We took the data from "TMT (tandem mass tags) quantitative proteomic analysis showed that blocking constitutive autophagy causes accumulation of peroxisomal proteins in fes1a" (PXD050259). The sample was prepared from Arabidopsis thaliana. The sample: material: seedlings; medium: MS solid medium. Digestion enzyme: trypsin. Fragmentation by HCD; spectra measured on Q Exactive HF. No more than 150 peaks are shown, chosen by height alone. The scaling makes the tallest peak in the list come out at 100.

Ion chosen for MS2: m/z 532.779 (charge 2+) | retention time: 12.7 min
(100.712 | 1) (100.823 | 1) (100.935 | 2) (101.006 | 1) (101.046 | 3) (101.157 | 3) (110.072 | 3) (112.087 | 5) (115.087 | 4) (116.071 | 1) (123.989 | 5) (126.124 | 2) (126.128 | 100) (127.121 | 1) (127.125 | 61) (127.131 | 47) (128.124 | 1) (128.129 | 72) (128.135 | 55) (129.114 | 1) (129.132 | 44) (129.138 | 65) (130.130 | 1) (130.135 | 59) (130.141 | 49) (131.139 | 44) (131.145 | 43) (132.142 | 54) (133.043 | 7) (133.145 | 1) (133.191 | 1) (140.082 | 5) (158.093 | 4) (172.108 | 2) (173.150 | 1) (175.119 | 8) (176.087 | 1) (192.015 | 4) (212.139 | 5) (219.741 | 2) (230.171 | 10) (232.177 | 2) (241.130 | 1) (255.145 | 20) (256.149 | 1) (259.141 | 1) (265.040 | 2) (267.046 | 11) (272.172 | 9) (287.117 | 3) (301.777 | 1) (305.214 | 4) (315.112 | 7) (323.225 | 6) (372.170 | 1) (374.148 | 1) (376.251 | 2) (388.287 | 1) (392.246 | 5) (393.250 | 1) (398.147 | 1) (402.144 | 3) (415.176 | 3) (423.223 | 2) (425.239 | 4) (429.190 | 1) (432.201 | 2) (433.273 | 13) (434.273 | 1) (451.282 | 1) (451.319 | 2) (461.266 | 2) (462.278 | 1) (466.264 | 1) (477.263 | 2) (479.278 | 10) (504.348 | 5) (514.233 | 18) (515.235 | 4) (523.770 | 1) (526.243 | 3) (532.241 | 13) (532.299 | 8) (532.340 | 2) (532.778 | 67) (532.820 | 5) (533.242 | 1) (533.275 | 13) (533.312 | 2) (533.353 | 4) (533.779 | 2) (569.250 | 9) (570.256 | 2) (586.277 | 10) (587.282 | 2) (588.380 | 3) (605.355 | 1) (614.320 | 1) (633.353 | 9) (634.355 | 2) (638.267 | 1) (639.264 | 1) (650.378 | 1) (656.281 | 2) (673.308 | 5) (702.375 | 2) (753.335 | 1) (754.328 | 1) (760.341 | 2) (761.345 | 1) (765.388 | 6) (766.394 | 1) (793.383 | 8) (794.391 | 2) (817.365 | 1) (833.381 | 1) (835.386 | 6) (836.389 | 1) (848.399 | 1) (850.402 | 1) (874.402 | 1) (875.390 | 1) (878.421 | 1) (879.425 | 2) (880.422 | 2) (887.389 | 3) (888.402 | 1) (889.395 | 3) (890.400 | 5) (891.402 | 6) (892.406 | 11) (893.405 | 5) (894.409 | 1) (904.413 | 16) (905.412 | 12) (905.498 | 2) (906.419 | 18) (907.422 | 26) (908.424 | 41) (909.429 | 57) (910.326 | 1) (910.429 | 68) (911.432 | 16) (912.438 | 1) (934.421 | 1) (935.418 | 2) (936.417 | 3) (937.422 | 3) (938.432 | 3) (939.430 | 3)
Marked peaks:
y1+ +R: 175.119
y2+ +P: 272.172
y3+ +C[Carbamidomethyl]: 432.201
y5+ +PG: 586.277
y6+ +S: 673.308
b1+ +[TMTpro]-S: 392.246
b2+ +S: 479.278
b4+ +PG: 633.353
b5+ +C[Carbamidomethyl]: 793.383
y1-NH3+: 158.093
y2-NH3+: 255.145
y3-NH3+: 415.176
y5-NH3+: 569.250
y6-NH3+: 656.281
b2-H2O+: 461.266
a2+: 451.282
a4+: 605.355
a5+: 765.388
prec-H2O++: 523.770
prec++: 532.778
Imm-R-NH3: 112.087
Imm-R: 129.114
Imm-C(cam): 133.043
whole tag: 305.214
reporter ion: 126.124
reporter ion: 126.128
reporter ion: 127.121
reporter ion: 127.125
reporter ion: 127.131
reporter ion: 128.124
reporter ion: 128.129
reporter ion: 128.135
reporter ion: 129.132
reporter ion: 129.138
reporter ion: 130.130
reporter ion: 130.135
reporter ion: 130.141
reporter ion: 131.139
reporter ion: 131.145
reporter ion: 132.142
reporter ion: 133.145
y2-NH3+ iso1: 256.149
b1+ iso1: 393.250
prec++ iso1: 533.275
prec++ iso2: 533.779
y5-NH3+ iso1: 570.256
y5+ iso1: 587.282
b4+ iso1: 634.355
a5+ iso1: 766.394
b5+ iso1: 794.391
Best hit: [TMTpro]-SSPGC[Carbamidomethyl]PR, probability 99%
PTMs: a TMTpro tag on the N-terminus and carbamidomethylation on C5; Chemical formula: C37[13C]7H74N12[15N]2O14S; Theoretical neutral mass: 1063.5405 Da; Explained intensity: 64%; Bond coverage: 5 of 6; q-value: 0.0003